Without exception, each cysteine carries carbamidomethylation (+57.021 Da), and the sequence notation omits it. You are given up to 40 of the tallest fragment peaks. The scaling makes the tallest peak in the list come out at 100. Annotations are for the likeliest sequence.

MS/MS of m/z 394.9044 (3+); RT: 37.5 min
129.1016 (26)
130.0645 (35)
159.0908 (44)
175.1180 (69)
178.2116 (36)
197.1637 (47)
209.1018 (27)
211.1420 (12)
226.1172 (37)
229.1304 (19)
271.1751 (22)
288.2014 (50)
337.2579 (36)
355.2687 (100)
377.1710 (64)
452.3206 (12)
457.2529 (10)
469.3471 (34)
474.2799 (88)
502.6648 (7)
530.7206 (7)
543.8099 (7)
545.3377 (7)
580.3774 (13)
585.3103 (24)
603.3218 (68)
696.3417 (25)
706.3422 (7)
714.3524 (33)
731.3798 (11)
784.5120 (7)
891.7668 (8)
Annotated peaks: y1 = 175.1180, y2 = 288.2014, y3 = 474.2799, y4 = 603.3218, y5 = 731.3798, b3 = 355.2687, b4 = 452.3206, b5 = 580.3774, y2-NH3 = 271.1751, y3-NH3 = 457.2529, y3-NH3++ = 229.1304, y4-H2O = 585.3103, y5-NH3 = 714.3524, b3-H2O = 337.2579, internal LP = 211.1420, internal PQ = 226.1172, Imm-W = 159.0908
Rank 1: KLLPQEWLR
Certainty: 99%
Modifications: none
Theoretical neutral mass: 1181.6921 Da
Matched intensity: 65%
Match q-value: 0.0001
From protein: Galactofuranosyltransferase GlfT1 (glfT1, A0R5Z2)
Residues: 262-270
Precursor neutral mass: 1181.691 Da
Order not fixed by the main ion series: K1-L3

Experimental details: Material from Mycolicibacterium smegmatis was analysed. Experimental condition: material: cells; genotype: ApeB-FLAG; treatment: anhydrotetracycline induction; dose: 10 ng/mL anhydrotetracycline; time: stationary phase (24 h); medium: Middlebrook 7H9 with 0.2% glycerol and 0.05% Tween 80; extract: anti-FLAG immunoprecipitation eluate. The enzyme used for digestion was trypsin. Mass spectrometer Orbitrap Fusion Lumos, fragmentation HCD.